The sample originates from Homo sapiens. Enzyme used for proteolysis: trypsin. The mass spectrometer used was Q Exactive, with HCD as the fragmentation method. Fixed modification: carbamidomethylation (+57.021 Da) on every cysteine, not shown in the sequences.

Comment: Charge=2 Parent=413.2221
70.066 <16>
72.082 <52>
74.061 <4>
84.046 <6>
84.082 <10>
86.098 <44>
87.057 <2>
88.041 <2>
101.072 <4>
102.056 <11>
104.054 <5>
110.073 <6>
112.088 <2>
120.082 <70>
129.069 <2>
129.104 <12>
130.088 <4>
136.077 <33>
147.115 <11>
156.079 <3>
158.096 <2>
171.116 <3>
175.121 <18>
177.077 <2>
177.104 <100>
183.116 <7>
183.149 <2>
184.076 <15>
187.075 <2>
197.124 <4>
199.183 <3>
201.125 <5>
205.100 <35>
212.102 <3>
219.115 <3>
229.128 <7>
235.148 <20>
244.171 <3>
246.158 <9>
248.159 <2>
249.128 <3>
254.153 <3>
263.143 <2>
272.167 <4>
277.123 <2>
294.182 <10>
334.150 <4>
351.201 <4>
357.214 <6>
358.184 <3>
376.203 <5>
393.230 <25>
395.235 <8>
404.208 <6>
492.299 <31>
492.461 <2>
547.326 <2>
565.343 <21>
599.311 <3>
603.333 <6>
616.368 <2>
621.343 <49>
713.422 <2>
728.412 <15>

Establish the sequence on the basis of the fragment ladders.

A neutral mass of 824.430 Da follows from the precursor at m/z 413.2221 with charge 2+.

y ions in order from the C-terminus, measured from water plus a proton (19.018):
y1 175.121: +156.103 = R
y2 246.158: +71.037 = A
y3 393.230: +147.072 = F
y4 492.299: +99.069 = V
y5 621.343: +129.044 = E
Delta mass, final y ion to intact peptide (MH+): 204.09 = tentatively F + G, order unknown

What the steps support is <204.09>EVFAR; they leave the rest open.

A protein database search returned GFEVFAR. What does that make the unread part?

204.09 Da is GF, whose residues add up to 204.090.
Total: 824.418 Da calculated, 824.430 Da from the precursor.

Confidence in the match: confident
Ion assignments: Imm-V at 72.08 | Imm-E-H2O at 84.05 | Imm-E at 102.06 | Imm-R-NH3 at 112.09 | Imm-F at 120.08 | y1-NH3 at 158.10 | y1 at 175.12 | a2 at 177.10 | b2 at 205.10 | int FA at 219.12 | y2 at 246.16 | int FE-CO at 249.13 | int FE at 277.12 | y3-NH3 at 376.20 | y3 at 393.23 | y4 at 492.30 | y5-H2O at 603.33 | y5 at 621.34